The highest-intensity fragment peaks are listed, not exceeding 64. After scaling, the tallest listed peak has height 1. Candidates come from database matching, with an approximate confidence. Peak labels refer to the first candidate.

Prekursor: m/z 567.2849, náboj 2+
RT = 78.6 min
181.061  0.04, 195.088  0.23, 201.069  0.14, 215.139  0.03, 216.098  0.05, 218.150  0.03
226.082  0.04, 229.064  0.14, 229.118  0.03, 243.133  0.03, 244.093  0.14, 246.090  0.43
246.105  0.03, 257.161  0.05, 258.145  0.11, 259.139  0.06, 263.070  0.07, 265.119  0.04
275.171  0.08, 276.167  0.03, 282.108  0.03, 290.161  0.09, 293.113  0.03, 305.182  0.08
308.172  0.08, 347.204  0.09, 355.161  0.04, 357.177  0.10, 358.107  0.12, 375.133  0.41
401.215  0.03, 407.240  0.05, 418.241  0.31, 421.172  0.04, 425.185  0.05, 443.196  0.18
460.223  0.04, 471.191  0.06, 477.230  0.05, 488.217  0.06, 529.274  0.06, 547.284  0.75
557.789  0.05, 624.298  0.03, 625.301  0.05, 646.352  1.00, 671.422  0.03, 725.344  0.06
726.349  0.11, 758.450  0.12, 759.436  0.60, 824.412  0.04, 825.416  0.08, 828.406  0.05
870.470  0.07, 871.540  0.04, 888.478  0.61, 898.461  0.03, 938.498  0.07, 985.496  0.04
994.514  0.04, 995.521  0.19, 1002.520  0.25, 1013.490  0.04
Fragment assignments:
- internal EL-28, 215.139
- internal NE-28, 216.098
- internal NE-18, 226.082
- b2-17, 229.064
- internal VE, 229.118
- internal EL, 243.133
- internal NE, 244.093
- b2, 246.090
- y2-17, 259.139
- y2, 276.167
- y3, 347.204
- internal NEL, 357.177
- b3-17, 358.107
- b3, 375.133
- y4-17, 401.215
- y4, 418.241
- a4, 460.223
- b4-17, 471.191
- b4, 488.217
- y5-18, 529.274
- y5, 547.284
- y6, 646.352
- y7, 759.436
- y8-18, 870.470
- y8, 888.478
- y9-17, 985.496
- y9, 1002.520
Sequence: MNELVEAATR
Estimated probability: 99%
Other candidates: nothing close
Formula: C46H80N14O17S | Theoretical neutral mass: 1132.5547 Da | Error: +0.5 ppm | Matched intensity: 69% | Bonds covered: 8 of 9 | Taxon: Chlorobaculum tepidum | Precursor neutral mass: 1132.555 Da | Order not shown by the fragments: T9-R10
Likely interfering peptide: HGLVTFGDSAK [z=2] - b2 195.088, y2 218.150, y3 305.182, b3 308.172, b4 407.240, y5 477.230, y6 624.298, y7 725.344, y8 824.412, y10 994.514

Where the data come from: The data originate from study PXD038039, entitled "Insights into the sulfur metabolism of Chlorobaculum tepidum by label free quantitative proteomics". Taxon: Chlorobaculum tepidum TLS. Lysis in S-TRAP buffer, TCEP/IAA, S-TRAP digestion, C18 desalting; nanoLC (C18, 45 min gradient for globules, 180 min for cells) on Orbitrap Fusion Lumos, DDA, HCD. Sample details: material: whole cell lysate; time: 40 hours post incubation. Cleaved with trypsin. The experiment used HCD for fragmentation.